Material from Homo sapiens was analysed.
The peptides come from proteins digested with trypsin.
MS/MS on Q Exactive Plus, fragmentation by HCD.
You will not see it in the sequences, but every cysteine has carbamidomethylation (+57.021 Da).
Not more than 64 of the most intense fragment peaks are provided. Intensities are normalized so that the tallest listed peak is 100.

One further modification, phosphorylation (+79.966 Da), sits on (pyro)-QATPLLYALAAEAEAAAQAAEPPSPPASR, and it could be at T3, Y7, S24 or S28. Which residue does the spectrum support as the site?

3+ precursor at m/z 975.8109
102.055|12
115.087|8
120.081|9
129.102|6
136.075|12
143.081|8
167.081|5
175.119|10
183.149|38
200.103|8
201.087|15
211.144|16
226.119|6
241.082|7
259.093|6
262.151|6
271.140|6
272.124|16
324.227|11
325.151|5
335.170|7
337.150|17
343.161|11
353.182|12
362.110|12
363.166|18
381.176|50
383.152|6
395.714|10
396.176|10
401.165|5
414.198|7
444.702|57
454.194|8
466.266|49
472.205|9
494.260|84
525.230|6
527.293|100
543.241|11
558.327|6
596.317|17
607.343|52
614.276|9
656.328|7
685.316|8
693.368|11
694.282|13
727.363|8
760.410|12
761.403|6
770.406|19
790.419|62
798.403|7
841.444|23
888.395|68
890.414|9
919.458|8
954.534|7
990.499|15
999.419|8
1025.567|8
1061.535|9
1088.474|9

Localized to S24: (pyro)-QATPLLYALAAEAEAAAQAAEPPS(ph)PPASR. Ion(s) y2 at 262.151 and y5 at 527.293: match for S24, no match for S28. The ions y8++ at 444.702, b8 at 841.444 and y8 at 888.395 fit S24 and not Y7. The modification must be on S24, not on T3, to fit y8++ at 444.702, b5 at 494.260 and y8 at 888.395.

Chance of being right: 99%
Matched peaks: 102.055 (imm. E), 115.087 (int AA-CO), 136.075 (imm. Y), 143.081 (int AA), 175.119 (y1), 183.149 (int PL-CO), 200.103 (int AQ), 201.087 (int AE), 211.144 (int PL), 262.151 (y2), 271.140 (int AAQ), 272.124 (int AAE), 324.227 (int PLL), 343.161 (int AAEA), 353.182 (a4), 362.110 (int PPS(ph)), 363.166 (b4-H2O), 381.176 (b4), 395.714 (y8-H3PO4++), 396.176 (y7++), 401.165 (int AEAE), 444.702 (y8++), 466.266 (a5), 494.260 (b5), 527.293 (y5), 558.327 (int PLLYA), 596.317 (y6-H3PO4), 607.343 (b6), 693.368 (y7-H3PO4), 770.406 (b7), 790.419 (y8-H3PO4), 841.444 (b8), 888.395 (y8), 919.458 (y9-H3PO4), 954.534 (b9), 990.499 (y10-H3PO4), 999.419 (y9-H2O), 1025.567 (b10), 1061.535 (y11-H3PO4), 1088.474 (y10)